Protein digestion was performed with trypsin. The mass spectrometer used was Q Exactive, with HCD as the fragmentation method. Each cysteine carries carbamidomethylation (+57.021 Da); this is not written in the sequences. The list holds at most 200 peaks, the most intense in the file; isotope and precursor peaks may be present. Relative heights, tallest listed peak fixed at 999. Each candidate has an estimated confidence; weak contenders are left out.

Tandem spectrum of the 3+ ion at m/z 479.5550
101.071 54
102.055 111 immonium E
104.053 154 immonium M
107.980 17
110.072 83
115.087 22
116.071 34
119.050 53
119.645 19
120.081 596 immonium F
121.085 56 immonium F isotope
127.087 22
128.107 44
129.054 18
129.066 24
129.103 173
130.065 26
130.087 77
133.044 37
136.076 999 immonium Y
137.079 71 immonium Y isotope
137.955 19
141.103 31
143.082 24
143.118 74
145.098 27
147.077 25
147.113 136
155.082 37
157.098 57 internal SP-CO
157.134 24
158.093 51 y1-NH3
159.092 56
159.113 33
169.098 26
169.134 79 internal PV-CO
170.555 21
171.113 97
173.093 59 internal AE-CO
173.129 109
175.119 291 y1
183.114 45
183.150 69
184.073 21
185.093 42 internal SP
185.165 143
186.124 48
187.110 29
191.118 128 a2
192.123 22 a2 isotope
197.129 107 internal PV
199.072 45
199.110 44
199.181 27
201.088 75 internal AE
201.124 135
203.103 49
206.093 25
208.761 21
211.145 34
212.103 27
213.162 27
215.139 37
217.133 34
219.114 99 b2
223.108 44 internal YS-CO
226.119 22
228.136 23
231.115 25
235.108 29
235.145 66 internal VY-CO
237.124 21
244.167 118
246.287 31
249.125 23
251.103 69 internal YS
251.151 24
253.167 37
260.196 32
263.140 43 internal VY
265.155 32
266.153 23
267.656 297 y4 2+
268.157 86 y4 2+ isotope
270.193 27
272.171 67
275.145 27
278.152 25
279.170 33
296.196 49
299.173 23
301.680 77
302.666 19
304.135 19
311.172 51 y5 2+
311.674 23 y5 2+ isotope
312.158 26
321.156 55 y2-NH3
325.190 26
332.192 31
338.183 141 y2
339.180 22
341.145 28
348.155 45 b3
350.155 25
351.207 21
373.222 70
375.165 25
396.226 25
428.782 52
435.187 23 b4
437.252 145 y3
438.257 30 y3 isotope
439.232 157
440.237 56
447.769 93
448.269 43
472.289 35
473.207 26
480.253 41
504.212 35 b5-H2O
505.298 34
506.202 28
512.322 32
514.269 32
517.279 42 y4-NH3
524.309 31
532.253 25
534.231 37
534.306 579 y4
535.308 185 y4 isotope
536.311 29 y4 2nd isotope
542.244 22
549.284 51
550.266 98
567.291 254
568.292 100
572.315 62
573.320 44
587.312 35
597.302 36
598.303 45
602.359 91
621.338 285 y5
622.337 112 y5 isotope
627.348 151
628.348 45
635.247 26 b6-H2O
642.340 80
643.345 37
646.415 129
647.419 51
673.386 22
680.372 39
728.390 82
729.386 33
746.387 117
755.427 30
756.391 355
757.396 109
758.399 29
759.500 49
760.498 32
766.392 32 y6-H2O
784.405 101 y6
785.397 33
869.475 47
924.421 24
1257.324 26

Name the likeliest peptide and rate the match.
  FAESSMYSPVYR (confidence 0.99)